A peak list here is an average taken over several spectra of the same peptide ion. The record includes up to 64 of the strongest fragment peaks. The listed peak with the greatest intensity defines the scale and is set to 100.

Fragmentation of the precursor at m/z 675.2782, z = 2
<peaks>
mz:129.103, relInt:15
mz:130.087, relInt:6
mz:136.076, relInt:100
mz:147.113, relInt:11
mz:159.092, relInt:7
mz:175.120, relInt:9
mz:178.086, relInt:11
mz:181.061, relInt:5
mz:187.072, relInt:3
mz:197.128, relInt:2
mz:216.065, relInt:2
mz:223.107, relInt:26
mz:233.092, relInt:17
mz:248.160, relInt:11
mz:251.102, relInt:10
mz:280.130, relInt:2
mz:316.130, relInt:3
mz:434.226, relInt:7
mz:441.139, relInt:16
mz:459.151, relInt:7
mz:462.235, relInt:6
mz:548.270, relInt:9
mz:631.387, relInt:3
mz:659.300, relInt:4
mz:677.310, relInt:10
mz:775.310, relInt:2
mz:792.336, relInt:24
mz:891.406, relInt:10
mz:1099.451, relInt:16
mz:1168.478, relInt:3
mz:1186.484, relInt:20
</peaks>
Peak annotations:
147.113 → y1
248.160 → y2
434.226 → y4
548.270 → y5
677.310 → y6
792.336 → y7
891.406 → y8
1099.451 → y9
1186.484 → y10
251.102 → b2
459.151 → b3
129.103 → y1-H2O
130.087 → y1-NH3
659.300 → y6-H2O
775.310 → y7-NH3
1168.478 → y10-H2O
233.092 → b2-H2O
441.139 → b3-H2O
223.107 → a2
187.072 → internal-GE
136.076 → imm(Y)
Ranked matches:
1) YSY(+44.99)VDENGETK	99%
Chemical formula: C56H80N14O25 | Monoisotopic mass: 1348.5419 Da | Bonds covered: 9 of 10 | Source protein: DNA-binding protein H-NS (hns, P0ACF8) | Species: Escherichia coli | Order not fixed by the main ion series: G8-E9

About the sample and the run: Sample from Escherichia coli. Fragmented by HCD.